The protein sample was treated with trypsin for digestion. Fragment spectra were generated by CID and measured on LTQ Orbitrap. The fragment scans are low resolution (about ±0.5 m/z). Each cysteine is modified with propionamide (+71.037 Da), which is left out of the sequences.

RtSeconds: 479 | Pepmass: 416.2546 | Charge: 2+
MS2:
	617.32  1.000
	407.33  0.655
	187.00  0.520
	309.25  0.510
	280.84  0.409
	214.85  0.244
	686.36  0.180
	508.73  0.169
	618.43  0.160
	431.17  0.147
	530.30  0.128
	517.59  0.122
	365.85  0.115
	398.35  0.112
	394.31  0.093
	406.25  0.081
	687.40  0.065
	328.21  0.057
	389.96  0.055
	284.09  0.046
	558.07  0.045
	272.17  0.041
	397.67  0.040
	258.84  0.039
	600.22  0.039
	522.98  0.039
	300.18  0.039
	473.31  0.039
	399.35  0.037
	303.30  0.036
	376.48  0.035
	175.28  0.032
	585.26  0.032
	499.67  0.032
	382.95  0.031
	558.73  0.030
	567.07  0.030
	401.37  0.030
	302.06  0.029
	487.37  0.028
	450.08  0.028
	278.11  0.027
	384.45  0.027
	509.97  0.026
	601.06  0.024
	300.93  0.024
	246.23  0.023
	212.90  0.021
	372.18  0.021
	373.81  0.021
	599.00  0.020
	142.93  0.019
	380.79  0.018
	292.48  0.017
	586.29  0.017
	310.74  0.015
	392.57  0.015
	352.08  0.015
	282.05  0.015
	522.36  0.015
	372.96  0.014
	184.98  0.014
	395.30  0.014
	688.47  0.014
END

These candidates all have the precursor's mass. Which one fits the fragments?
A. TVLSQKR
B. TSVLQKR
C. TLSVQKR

The peptide is TLSVQKR (C). Matched b and y fragment ions: 5 for A, 5 for B and 10 for C.

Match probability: 99%
Peak assignments:
- y5, 617.32
- precursor-H2O++, 407.33
- a2, 187.00
- y5++, 309.25
- b2, 214.85
- y5 13C, 618.43
- y3, 431.17
- y4, 530.30
- y6++, 365.85
- b3-H2O, 284.09
- y2, 303.30
- b4, 401.37
- b3, 302.06